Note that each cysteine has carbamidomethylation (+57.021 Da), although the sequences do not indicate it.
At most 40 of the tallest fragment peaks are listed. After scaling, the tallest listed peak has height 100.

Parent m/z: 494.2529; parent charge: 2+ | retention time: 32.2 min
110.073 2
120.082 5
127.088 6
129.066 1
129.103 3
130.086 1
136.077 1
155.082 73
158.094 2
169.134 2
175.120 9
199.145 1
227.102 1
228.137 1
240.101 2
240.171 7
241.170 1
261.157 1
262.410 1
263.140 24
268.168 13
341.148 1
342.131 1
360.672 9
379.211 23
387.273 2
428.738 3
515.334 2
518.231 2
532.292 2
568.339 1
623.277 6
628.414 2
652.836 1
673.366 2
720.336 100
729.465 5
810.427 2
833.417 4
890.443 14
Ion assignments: 175.12 [y1 +R] | 379.21 [y3 +GF] | 623.28 [y5 +EN(deam)] | 720.34 [y6 +P] | 360.67 [y6 2+] | 833.42 [y7 +I] | 890.44 [y8 +G] | 155.08 [b2 +PG] | 268.17 [b3 +I] | 158.09 [y1-NH3] | 127.09 [a2] | 240.17 [a3] | 227.10 [int. PE] | 342.13 [int. PEN(deam)] | 120.08 [immonium F]
Proposed peptide: PGIPEN(deam)GFR
Estimated confidence: very strong
Observed mass: 986.491 Da

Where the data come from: The analysed material came from Homo sapiens. Fragmentation was done with HCD.